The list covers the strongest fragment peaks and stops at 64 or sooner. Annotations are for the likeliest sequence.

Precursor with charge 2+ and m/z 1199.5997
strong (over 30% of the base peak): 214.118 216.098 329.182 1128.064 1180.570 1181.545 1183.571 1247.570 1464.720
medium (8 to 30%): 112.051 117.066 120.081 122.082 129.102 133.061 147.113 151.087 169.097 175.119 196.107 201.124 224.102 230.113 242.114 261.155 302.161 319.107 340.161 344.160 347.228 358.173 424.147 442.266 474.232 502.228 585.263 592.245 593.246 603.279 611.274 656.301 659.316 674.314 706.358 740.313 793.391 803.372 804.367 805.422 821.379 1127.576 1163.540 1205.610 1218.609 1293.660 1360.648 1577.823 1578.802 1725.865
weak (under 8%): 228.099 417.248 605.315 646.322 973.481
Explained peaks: 117.066 (a1), 120.081 (immonium F), 129.102 (y1-H2O), 147.113 (y1), 214.118 (a2), 224.102 (b2-H2O), 242.114 (b2), 347.228 (y3), 358.173 (int(PPY)), 474.232 (a4), 502.228 (b4), 585.263 (b5-H2O), 603.279 (b5), 605.315 (y5), 646.322 (a6), 656.301 (b6-H2O), 674.314 (b6), 706.358 (y6), 793.391 (a7), 803.372 (b7-H2O), 805.422 (y7), 821.379 (b7), 973.481 (b9-H2O), 1127.576 (y20(2+)), 1163.540 (y10-NH3), 1180.570 (y10), 1218.609 (b11), 1293.660 (y11), 1464.720 (y13), 1577.823 (y14)
Leading candidate: [Carbamidomethyl]-SPPYTAFLGNLPYDVTEESIK
Conf.: very likely, 90%
Chemical formula: C110H164N24O36 | Calculated monoisotopic mass: 2397.1740 Da | Matched intensity: 44% | Bond coverage: 14 of 20 | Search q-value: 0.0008 | Source protein: Eukaryotic translation initiation factor 4B (EIF4B, P23588) | Position in protein: 93-113 | Species: Homo sapiens | Precursor neutral mass: 2397.185 Da | Order not shown by the fragments: P3-Y4, G9-N10, P12-D14, S19-I20

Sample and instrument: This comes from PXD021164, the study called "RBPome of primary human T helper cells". Origin (species): Homo sapiens. Sample conditions: material: induced regulatory CD4+ T cells; treatment: UV crosslinking; extract: oligo-dT RNA interactome capture eluate, RNase treated. Proteins were cut into peptides with trypsin. Instrument: Q Exactive HF, HCD.